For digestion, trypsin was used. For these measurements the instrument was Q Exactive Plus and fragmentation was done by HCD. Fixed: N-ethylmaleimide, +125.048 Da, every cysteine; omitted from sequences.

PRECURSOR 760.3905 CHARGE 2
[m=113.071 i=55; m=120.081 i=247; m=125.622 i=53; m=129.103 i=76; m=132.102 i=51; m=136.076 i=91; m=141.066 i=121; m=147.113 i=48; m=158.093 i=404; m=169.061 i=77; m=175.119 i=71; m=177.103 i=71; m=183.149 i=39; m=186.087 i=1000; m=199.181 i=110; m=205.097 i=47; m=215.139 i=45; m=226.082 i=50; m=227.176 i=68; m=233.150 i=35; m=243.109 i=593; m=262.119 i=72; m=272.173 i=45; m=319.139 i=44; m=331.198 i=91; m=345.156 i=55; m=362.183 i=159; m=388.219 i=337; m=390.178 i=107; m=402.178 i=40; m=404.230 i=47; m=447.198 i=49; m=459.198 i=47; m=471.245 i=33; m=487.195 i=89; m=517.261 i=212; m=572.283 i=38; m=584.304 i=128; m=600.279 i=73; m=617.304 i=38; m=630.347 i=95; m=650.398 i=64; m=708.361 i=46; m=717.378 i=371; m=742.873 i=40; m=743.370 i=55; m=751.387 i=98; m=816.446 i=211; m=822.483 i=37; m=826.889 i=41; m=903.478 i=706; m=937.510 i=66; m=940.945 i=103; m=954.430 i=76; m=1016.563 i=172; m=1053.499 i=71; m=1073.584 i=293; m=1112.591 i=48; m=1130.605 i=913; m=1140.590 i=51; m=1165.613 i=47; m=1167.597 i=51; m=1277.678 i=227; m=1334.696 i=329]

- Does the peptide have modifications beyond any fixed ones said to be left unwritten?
  No reportable modification.

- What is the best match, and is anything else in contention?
  * NAGFGGLSVSIEGPSK, 0.99

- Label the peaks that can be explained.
  186.09 -> b2+ | 1130.61 -> y12+ | 903.48 -> y9+ | 243.11 -> b3+ | 158.09 -> a2+ | 717.38 -> y7+ | 388.22 -> y4+ | 1334.70 -> y14+ | 1073.58 -> y11+ | 120.08 -> immonium F | 1277.68 -> y13+ | 517.26 -> y5+ | 816.45 -> y8+ | 1016.56 -> y10+ | 362.18 -> a4+ | 390.18 -> b4+ | 751.39 -> precursor-H2O++ | 630.35 -> y6+ | 331.20 -> y3+ | 487.20 -> b6-NH3+ | 169.06 -> b2-NH3+ | 129.10 -> y1-H2O+ | 600.28 -> b7-NH3+ | 262.12 -> internal GFG | 177.10 -> internal GF-CO | 226.08 -> b3-NH3+ | 447.20 -> b5+ | 147.11 -> y1+ | 1112.59 -> y12-H2O+ | 205.10 -> internal GF | 319.14 -> internal GFGG | 617.30 -> b7+

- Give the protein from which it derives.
  Filamin-A (cher, Q9VEN1), residues 1638 to 1653; the same sequence is also encoded elsewhere (other genes: 2).

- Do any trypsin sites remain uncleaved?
  Count: 0.

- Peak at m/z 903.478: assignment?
  m/z 903.478 is assigned as y9+, that is, the last 9 residues (SVSIEGPSK), charge 1+.